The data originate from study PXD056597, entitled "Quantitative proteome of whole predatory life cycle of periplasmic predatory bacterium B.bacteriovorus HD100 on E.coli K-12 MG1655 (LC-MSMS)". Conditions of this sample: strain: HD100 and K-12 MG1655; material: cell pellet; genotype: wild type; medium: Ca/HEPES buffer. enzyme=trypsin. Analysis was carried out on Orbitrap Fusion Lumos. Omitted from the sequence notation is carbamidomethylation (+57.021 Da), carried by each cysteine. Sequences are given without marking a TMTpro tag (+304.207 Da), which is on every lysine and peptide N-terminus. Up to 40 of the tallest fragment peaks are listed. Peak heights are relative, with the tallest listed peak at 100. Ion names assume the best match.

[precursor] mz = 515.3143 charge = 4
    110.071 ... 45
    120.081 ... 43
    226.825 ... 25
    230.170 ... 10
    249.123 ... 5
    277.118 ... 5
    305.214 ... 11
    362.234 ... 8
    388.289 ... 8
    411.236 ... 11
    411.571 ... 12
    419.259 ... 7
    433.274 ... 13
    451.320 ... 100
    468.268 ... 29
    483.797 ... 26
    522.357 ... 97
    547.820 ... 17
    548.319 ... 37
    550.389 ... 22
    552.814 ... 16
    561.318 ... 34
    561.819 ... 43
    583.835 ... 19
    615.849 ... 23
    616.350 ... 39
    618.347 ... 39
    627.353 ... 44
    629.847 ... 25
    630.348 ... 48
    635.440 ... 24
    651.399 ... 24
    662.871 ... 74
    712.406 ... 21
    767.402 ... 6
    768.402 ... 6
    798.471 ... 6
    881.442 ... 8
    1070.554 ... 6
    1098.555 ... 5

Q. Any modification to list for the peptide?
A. No, none.

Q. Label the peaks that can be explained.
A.
* 451.320 = y1
* 522.357 = y2
* 635.440 = y3
* 483.797 = b3^2
* 548.319 = b4^2
* 583.835 = b5^2
* 627.353 = b6^2
* 662.871 = b7^2
* 712.406 = b8^2
* 618.347 = b6-18^2
* 305.214 = whole tag

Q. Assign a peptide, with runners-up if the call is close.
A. KNDEASAVLAK
Confidence: 99%
Competing matches: -

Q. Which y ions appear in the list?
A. y1, y2 and y3.

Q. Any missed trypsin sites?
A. Uncut after K1; total 1.

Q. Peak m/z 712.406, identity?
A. m/z 712.406: b8^2, the first 8 residues (KNDEASAV), charge 2+.